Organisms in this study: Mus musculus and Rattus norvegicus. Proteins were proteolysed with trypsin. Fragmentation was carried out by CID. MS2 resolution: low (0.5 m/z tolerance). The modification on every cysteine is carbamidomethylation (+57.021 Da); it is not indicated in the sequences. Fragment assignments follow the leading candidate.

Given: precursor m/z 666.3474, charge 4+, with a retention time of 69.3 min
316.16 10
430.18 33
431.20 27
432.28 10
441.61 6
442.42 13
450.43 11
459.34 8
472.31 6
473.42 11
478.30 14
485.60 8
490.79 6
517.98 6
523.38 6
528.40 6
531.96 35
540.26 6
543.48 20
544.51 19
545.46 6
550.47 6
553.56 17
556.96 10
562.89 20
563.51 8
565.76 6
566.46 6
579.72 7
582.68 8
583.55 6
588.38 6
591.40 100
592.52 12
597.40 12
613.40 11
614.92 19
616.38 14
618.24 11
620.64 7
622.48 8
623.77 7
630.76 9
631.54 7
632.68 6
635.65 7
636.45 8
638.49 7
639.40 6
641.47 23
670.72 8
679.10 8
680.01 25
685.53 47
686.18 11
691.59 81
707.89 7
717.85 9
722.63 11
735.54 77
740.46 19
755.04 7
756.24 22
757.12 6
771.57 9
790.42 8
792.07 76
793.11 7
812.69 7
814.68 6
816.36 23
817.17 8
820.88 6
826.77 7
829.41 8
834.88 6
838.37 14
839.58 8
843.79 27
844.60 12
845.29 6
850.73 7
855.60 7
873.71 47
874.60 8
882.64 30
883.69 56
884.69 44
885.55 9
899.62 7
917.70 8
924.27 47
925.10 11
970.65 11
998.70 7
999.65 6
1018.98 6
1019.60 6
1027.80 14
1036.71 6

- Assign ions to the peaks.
  540.26 [y4], 641.47 [y5 +T], 740.46 [y6 +V], 970.65 [y8 +MV], 614.92 [y10²⁺ +EE], 735.54 [y12²⁺ +IQ], 792.07 [y13²⁺ +I], 873.71 [y14²⁺ +Y], 924.27 [y15²⁺ +T], 1036.71 [y17²⁺ +PQ], 691.59 [y17³⁺], 478.30 [b4], 591.40 [b5 +L], 816.36 [b7 +PQ], 917.70 [b8 +T], 459.34 [b8²⁺], 597.40 [b10²⁺ +YI], 717.85 [b12²⁺ +IQ], 592.52 [b5 iso1], 817.17 [b7 iso1]

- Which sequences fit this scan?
    RGTYLPQTYIIQEEMVVTEHVR | 99%

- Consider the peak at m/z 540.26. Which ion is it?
  The ion y4 gives the peak at m/z 540.26; it corresponds to the last 4 residues (EHVR), charge 1+.

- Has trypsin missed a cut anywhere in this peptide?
  The peptide has 1, after R1.